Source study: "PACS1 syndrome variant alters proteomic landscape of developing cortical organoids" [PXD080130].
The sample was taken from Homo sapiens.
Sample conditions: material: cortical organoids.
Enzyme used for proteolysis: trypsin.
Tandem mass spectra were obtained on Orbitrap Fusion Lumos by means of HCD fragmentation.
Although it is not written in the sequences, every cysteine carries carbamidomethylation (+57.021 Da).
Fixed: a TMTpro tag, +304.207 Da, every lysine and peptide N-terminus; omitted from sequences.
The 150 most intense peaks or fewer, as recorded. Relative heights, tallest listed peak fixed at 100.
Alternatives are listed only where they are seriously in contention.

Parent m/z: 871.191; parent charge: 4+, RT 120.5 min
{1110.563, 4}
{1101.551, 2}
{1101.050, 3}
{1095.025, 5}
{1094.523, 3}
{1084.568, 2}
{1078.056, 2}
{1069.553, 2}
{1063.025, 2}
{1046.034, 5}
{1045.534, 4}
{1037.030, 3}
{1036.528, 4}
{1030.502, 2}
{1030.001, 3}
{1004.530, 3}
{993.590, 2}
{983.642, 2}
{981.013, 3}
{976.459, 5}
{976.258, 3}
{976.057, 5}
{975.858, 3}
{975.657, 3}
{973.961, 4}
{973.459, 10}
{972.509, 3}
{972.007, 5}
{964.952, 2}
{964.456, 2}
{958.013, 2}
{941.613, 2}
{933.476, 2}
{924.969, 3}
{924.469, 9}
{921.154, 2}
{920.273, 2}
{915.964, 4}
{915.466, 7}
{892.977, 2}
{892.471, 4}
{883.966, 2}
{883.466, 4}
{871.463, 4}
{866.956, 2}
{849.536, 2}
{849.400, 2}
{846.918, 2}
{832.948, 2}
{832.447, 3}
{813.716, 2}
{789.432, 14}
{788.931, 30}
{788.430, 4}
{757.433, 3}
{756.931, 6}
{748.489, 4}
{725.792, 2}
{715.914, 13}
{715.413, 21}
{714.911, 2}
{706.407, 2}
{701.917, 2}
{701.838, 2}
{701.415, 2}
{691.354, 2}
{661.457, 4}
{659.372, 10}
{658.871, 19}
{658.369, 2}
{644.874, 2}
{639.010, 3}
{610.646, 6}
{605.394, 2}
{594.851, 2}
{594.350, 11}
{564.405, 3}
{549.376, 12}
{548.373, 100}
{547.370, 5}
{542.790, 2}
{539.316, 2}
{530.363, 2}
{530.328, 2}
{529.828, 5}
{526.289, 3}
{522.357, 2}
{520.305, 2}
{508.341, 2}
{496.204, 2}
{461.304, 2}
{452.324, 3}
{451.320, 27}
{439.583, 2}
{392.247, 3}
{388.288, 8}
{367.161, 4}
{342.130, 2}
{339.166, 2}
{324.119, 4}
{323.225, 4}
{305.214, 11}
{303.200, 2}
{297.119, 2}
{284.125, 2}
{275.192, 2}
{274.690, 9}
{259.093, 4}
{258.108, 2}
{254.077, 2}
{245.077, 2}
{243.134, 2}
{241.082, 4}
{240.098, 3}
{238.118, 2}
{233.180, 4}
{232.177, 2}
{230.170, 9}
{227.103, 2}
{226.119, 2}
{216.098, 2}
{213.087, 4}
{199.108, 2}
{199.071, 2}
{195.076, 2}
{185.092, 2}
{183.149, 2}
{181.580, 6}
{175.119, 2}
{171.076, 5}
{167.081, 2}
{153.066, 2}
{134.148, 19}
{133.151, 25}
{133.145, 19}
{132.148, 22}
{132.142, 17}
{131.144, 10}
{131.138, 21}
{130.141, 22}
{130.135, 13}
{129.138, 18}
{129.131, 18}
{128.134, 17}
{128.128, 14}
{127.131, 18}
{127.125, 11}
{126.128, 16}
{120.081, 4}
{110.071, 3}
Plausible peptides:
#1 SFSKEELM[+15.9949]SS[+79.9663]DLEETAGSTSIPK [moderate]
#2 SFSKEELM[+15.9949]S[+79.9663]SDLEETAGSTSIPK [very weak]
Localization is not certain.
Source protein: Nucleolar protein 56 (NOP56, O00567)
Taxon: Homo sapiens
Peak assignments, assuming the first: y2+ = 548.373, b8++ = 788.931, y1+ = 451.320, tag reporter = 133.151, tag reporter = 132.148, tag reporter = 130.141, tag reporter = 131.138, b7++ = 715.413, b6++ = 658.871, tag reporter = 134.148, tag reporter = 133.145, tag reporter = 127.131, tag reporter = 129.131, tag reporter = 129.138, tag reporter = 132.142, tag reporter = 128.134, tag reporter = 126.128, b8++ isotope = 789.432, tag reporter = 128.128, tag reporter = 130.135, b7++ isotope = 715.914, y2+ isotope = 549.376, tag ion = 305.214, b5++ = 594.350, tag reporter = 127.125, tag reporter = 131.144, b11++ = 973.459, b6++ isotope = 659.372, y2++ = 274.690, b11-H3PO4++ = 924.469, b13++ isotope = 1095.025, b13-H3PO4++ isotope = 1046.034, b4++ = 529.828, y4+ = 748.489, int(EE-H2O) = 241.082, int(EE) = 259.093, b11++ isotope = 973.961, imm F = 120.081, y3+ = 661.457, b13-H3PO4++ = 1045.534, b11-H3PO4++ isotope = 924.969, b13++ = 1094.523, b12-H3PO4++ = 981.013, y1+ isotope = 452.324, b1+ = 392.247, b9++ = 832.447, b12++ = 1030.001, b10-H3PO4++ = 866.956, b5++ isotope = 594.851, y2++ isotope = 275.192, b4++ isotope = 530.328, b2+ = 539.316, b9++ isotope = 832.948, b11-H2O++ = 964.456, b11-H2O++ isotope = 964.952, y5+ = 849.536, int(EL) = 243.134, b12++ isotope = 1030.502, y2-H2O+ = 530.363, b7-H2O++ = 706.407, y7+ = 993.590, int(AGS) = 216.098